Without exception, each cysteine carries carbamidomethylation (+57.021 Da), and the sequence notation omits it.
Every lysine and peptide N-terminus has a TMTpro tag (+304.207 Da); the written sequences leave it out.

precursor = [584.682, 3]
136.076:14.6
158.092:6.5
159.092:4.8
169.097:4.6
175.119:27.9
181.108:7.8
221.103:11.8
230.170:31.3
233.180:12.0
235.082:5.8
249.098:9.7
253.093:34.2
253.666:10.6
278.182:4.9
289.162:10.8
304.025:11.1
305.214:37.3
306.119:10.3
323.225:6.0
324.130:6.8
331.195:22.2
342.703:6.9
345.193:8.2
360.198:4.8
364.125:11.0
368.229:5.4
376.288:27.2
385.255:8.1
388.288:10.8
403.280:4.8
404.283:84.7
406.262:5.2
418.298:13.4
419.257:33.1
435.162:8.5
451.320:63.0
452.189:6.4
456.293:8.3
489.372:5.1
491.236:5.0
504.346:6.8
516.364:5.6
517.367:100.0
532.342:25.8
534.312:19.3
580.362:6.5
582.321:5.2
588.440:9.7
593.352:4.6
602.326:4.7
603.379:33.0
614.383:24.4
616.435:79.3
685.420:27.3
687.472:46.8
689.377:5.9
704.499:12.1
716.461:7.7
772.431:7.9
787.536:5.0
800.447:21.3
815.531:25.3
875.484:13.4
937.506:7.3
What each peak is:
mz,ion
136.076,immonium Y
253.093,HD internal
305.214,tag ion
324.130,HDA internal
376.288,a1
404.283,b1
451.320,y1
452.189,AQHD internal
489.372,a2
517.367,b2
534.312,b7(2+)
588.440,a3
614.383,y2
616.435,b3
685.420,y3
687.472,b4
787.536,a5
800.447,y4
815.531,b5
937.506,y5
Plausible peptides:
#1 VLVAQHDAYK (99%)
Chemical formula: C68[13C]14H132N16[15N]4O21 | Calculated monoisotopic mass: 1751.0227 Da | Intensity explained: 58% | Cleavages seen: 9 of 9 | Source protein: Electron transfer flavoprotein subunit alpha, mitochondrial (Etfa, P13803) | Residues: 76-85

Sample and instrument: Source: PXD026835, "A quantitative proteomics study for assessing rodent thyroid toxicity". Sample from Rattus norvegicus. Sample conditions: strain: Wistar (RjHan:WI), male; material: liver; fraction: 2. Digestion enzyme: trypsin. Run on Q Exactive HF, fragmented with HCD.